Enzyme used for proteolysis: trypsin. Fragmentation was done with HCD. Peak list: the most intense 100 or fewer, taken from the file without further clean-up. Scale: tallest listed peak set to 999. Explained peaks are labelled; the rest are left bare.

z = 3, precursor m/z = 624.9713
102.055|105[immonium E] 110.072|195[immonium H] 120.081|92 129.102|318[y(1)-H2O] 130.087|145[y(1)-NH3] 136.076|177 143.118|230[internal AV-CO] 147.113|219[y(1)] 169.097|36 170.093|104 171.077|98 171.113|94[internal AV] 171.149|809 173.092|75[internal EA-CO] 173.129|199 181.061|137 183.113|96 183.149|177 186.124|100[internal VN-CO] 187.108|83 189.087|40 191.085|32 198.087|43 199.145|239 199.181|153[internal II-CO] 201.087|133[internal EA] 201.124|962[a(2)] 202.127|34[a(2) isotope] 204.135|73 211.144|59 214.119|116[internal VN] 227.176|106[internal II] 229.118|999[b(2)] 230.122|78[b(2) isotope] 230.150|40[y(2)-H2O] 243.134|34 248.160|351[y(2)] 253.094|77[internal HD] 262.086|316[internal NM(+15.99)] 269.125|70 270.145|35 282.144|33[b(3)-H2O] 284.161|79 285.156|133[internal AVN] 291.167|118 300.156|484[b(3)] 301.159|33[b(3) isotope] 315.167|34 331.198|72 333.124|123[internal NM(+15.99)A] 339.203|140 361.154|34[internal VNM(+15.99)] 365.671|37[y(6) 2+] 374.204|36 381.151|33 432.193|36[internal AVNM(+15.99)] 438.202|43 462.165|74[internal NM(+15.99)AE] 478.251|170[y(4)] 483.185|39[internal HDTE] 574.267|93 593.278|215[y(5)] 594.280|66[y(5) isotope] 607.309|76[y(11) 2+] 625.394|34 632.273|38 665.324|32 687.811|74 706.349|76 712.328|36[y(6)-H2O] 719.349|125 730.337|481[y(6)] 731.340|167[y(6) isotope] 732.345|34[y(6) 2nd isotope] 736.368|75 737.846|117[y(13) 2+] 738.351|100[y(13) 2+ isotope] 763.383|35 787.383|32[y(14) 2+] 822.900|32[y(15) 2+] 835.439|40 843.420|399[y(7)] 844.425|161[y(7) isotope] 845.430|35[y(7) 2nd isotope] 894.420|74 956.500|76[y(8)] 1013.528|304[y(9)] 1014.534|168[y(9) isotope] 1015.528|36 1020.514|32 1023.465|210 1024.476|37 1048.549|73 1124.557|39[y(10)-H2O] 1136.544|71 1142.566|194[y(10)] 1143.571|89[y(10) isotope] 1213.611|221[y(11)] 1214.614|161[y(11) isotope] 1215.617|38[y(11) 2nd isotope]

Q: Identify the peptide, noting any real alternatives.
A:
- VEAVNM(+15.99)AEGIIHDTETK	secure, 99%

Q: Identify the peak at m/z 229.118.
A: Ion: b(2). m/z: 229.118. Corresponds to the first 2 residues (VE), charge 1+.

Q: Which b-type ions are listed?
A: b2 and b3.

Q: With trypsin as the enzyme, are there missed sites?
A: There are none.